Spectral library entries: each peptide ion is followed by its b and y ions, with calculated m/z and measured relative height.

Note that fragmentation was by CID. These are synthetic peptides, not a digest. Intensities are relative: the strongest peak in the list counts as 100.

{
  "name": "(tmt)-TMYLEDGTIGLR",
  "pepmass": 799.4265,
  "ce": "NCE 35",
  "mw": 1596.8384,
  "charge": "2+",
  "peaks": [[288.203, 2, "y2"], [331.218, 8, "b1"], [345.224, 2, "y3"], [458.309, 2, "y4"], [462.258, 11, "b2"], [616.378, 100, "y6"], [625.322, 14, "b3"], [731.405, 17, "y7"], [738.406, 12, "b4"], [860.447, 8, "y8"], [867.448, 17, "b5"], [973.531, 10, "y9"], [982.475, 80, "b6"], [1039.497, 3, "b7"], [1136.595, 13, "y10"], [1140.544, 7, "b8"], [1253.629, 4, "b9"], [1267.635, 10, "y11"], [1310.650, 5, "b10"], [1423.734, 4, "b11"]]
}

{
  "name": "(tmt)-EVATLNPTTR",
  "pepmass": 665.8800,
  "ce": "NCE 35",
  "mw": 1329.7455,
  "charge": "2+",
  "peaks": [[276.167, 3, "y2"], [359.213, 58, "b1"], [377.214, 1, "y3"], [458.281, 38, "b2"], [474.267, 22, "y4"], [529.318, 30, "b3"], [588.310, 18, "y5"], [630.366, 29, "b4"], [701.394, 15, "y6"], [743.450, 35, "b5"], [802.442, 29, "y7"], [857.493, 100, "b6"], [873.479, 66, "y8"], [954.546, 4, "b7"], [972.547, 67, "y9"], [1055.593, 7, "b8"], [1156.641, 9, "b9"]]
}

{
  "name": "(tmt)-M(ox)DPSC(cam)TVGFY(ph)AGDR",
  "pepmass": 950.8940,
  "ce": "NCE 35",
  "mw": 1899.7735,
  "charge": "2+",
  "peaks": [[347.167, 1, "y3"], [377.206, 2, "b1"], [418.204, 2, "y4"], [492.233, 48, "b2"], [661.234, 7, "y5"], [676.317, 2, "b4"], [808.303, 3, "y6"], [836.348, 3, "b5"], [865.324, 28, "y7"], [937.396, 1, "b6"], [964.392, 6, "y8"], [1036.464, 13, "b7"], [1065.440, 6, "y9"], [1093.486, 2, "b8"], [1225.471, 2, "y10"], [1240.554, 5, "b9"], [1312.503, 10, "y11"], [1409.556, 100, "y12"], [1483.584, 2, "b10"], [1524.583, 3, "y13"], [1554.621, 1, "b11"], [1726.669, 8, "b13"]]
}

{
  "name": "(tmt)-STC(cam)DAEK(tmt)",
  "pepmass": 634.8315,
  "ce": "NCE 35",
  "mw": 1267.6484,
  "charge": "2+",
  "peaks": [[317.202, 8, "b1"], [376.276, 41, "y1"], [418.250, 7, "b2"], [426.210, 1, "y5++"], [505.318, 11, "y2"], [576.355, 98, "y3"], [578.281, 8, "b3"], [691.382, 5, "y4"], [693.307, 100, "b4"], [764.345, 6, "b5"], [851.413, 14, "y5"], [893.387, 26, "b6"], [952.461, 13, "y6"]]
}

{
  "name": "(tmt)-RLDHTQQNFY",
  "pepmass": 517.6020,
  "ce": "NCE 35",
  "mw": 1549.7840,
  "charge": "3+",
  "peaks": [[182.081, 7, "y1"], [307.695, 4, "b3++"], [329.150, 7, "y2"], [376.224, 4, "b4++"], [426.748, 3, "b5++"], [490.777, 16, "b6++"], [499.355, 2, "b2"], [554.807, 16, "b7++"], [571.251, 1, "y4"], [611.828, 48, "b8++"], [614.382, 1, "b3"], [685.362, 100, "b9++"]]
}